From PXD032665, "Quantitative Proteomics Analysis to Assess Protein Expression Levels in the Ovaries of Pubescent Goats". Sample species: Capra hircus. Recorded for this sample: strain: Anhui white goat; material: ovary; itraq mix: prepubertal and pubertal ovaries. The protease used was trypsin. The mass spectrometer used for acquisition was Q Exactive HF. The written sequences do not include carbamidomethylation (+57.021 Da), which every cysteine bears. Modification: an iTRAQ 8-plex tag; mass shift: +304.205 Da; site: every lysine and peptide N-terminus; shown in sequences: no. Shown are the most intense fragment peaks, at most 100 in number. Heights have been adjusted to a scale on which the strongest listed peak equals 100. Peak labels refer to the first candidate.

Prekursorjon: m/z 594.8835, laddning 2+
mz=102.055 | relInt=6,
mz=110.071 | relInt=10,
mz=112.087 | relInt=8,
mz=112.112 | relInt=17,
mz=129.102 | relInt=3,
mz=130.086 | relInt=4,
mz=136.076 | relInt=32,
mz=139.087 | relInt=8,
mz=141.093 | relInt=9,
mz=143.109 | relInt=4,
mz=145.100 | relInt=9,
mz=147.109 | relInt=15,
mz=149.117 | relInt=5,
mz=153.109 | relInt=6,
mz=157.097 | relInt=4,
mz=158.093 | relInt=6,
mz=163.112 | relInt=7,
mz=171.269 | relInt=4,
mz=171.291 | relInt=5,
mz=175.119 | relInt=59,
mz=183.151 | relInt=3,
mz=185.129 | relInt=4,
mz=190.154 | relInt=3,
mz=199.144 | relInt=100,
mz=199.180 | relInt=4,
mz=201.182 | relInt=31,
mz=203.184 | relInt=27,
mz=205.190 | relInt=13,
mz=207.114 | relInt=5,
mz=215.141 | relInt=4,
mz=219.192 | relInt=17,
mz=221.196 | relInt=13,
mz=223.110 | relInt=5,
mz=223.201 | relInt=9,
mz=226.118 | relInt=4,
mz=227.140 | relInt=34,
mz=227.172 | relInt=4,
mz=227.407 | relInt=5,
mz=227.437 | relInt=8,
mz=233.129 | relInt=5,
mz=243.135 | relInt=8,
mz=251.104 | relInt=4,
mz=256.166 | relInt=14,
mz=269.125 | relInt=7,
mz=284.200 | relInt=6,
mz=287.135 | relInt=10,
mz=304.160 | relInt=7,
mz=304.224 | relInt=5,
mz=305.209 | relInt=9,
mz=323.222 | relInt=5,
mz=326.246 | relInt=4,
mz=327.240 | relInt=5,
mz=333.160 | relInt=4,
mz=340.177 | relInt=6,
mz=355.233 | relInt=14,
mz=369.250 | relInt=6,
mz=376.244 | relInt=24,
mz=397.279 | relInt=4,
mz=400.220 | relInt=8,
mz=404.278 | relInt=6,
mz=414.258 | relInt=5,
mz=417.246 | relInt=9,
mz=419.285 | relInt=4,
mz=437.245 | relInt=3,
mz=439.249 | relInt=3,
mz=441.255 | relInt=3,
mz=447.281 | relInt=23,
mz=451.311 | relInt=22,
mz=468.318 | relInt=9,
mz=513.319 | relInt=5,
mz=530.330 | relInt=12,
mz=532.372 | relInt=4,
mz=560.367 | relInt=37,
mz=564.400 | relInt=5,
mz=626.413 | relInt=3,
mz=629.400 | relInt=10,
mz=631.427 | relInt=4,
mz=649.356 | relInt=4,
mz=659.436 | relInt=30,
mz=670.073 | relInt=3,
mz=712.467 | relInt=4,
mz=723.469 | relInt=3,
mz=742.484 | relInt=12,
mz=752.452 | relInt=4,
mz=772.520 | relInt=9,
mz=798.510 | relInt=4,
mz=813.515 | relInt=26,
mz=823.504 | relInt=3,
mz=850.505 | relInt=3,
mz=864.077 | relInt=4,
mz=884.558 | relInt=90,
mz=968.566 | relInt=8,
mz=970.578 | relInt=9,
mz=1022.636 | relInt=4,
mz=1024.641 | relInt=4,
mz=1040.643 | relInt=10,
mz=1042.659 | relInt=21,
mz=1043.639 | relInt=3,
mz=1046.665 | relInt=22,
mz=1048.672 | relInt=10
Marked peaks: 175.119 -> y1; 304.160 -> y2; 417.246 -> y3; 530.330 -> y4; 629.400 -> y5; 742.484 -> y6; 813.515 -> y7; 376.244 -> b1; 447.281 -> b2; 560.367 -> b3; 659.436 -> b4; 772.520 -> b5; 158.093 -> y1-NH3; 287.135 -> y2-NH3; 400.220 -> y3-NH3; 419.285 -> a2; 532.372 -> a3; 397.279 -> internal ALVL; 102.055 -> imm. E; 112.087 -> imm. R-NH3; 305.209 -> cleaved tag
Candidate: AALVLLER
Assignment confidence: secure, 99%
Alternative assignments: -
Chemical formula: C47[13C]7H97N14[15N]O14; Calculated mass: 1187.7545 Da; Observed mass: 1187.752 Da